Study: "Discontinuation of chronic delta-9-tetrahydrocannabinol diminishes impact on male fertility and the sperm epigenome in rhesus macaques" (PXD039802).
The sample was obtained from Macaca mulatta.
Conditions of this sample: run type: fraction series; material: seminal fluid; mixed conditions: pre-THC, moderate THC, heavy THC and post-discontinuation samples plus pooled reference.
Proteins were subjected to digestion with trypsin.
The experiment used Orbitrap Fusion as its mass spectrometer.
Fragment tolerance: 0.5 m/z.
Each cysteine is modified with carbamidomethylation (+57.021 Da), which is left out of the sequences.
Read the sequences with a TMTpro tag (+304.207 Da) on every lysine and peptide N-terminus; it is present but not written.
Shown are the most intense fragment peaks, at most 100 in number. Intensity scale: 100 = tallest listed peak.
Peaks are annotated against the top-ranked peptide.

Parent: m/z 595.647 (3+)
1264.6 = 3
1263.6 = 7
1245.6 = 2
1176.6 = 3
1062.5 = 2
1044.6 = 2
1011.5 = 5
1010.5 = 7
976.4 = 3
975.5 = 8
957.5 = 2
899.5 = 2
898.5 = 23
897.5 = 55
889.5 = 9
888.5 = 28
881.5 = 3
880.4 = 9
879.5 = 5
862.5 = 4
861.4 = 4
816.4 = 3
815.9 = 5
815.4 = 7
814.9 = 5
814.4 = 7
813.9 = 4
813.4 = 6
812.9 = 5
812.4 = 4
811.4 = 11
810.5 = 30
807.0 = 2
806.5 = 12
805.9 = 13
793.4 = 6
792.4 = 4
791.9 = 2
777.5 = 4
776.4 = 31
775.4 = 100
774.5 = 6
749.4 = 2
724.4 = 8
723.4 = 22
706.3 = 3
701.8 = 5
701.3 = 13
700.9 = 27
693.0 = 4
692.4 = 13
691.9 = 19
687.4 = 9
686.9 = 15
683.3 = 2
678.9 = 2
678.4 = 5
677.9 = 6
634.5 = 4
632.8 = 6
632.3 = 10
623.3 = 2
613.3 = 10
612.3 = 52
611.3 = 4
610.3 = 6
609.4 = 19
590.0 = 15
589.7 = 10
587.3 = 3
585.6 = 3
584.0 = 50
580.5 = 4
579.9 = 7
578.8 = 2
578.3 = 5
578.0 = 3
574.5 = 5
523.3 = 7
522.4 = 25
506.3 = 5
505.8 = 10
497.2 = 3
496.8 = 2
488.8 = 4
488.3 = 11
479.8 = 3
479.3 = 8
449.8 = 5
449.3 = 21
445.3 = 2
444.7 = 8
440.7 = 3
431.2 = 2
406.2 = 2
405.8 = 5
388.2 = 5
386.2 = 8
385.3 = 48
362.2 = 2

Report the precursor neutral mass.
1783.919 Da. Working: subtract the proton mass 1.00728 from the m/z, then multiply by 3.

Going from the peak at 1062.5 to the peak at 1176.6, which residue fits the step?
Delta = 114.1; match: asparagine (N) (residue mass 114.0).

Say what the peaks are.
385.3 [y3 +PLR], 522.4 [y4 +H], 609.4 [y5 +S], 723.4 [y6 +N], 362.2 [y6 2+], 810.5 [y7 +S], 405.8 [y7 2+], 897.5 [y8 +S], 1010.5 [y9 +L], 505.8 [y9 2+], 587.3 [y10 2+ +Y], 612.3 [b3 +SGY], 775.4 [b4 +Y], 888.5 [b5 +L], 975.5 [b6 +S], 488.3 [b6 2+], 1062.5 [b7 +S], 1176.6 [b8 +N], 1263.6 [b9 +S], 632.3 [b9 2+], 700.9 [b10 2+ +H], 805.9 [b12 2+ +PL], 880.4 [y8-NH3], 957.5 [b6-H2O], 479.3 [b6-H2O 2+], 1044.6 [b7-H2O], 1245.6 [b9-H2O], 691.9 [b10-H2O 2+], 449.3 [b2 or y8 2+], 590.0 [prec-H2O 3+], 386.2 [y3 13C], 523.3 [y4 13C], 610.3 [y5 13C], 613.3 [b3 13C], 724.4 [y6 13C], 776.4 [b4 13C], 811.4 [y7 13C], 881.5 [y8-NH3 13C], 889.5 [b5 13C], 898.5 [y8 13C], 976.4 [b6 13C], 1011.5 [y9 13C], 1264.6 [b9 13C]

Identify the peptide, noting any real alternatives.
SGYYLSSNSHPLR 99%

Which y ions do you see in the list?
y3, y4, y5, y6, y7, y8, y9 and y10.

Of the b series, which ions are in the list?
b3, b4, b5, b6, b7, b8, b9, b10 and b12.

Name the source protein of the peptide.
Complement factor H (CFH, H9H3P6), residues 1203 to 1215 (shared; other genes: 1).